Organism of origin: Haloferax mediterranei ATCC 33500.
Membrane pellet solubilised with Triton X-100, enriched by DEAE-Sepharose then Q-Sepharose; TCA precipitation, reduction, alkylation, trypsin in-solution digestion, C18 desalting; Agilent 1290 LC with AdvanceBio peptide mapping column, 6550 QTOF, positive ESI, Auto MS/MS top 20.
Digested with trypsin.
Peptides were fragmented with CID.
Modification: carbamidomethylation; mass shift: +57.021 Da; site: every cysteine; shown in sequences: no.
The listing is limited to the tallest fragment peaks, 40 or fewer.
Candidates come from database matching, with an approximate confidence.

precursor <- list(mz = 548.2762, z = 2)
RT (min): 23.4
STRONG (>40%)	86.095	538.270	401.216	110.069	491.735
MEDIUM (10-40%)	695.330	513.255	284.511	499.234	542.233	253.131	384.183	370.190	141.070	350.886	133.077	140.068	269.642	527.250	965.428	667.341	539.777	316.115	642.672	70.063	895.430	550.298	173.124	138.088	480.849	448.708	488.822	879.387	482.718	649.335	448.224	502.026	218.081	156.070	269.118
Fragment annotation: y3 +PER at 401.216; y4 +H at 538.270; y4 2+ at 269.642; y7 +DEL at 895.430; y7 2+ at 448.224; y8 2+ +S at 491.735; b6 at 695.330; y3-NH3 at 384.183; y8-NH3 at 965.428; y8-H2O 2+ at 482.718; a6 at 667.341; Imm-P at 70.063; Imm-L/I at 86.095; Imm-H at 110.069
Peptide candidates:
1. LSDELHPER: high, 95%
Mods: none; Molecular formula: C46H74N14O17; Calculated mass: 1094.5356 Da; Error: +2.0 ppm; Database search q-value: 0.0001; Protein match: Small ribosomal subunit protein uS4 (rpsD, I3R8A8); Position in protein: 162-170; Protein's organism: Haloferax mediterranei; Observed mass: 1094.538 Da; Residues the ladder does not order: D3-L5, P7-R9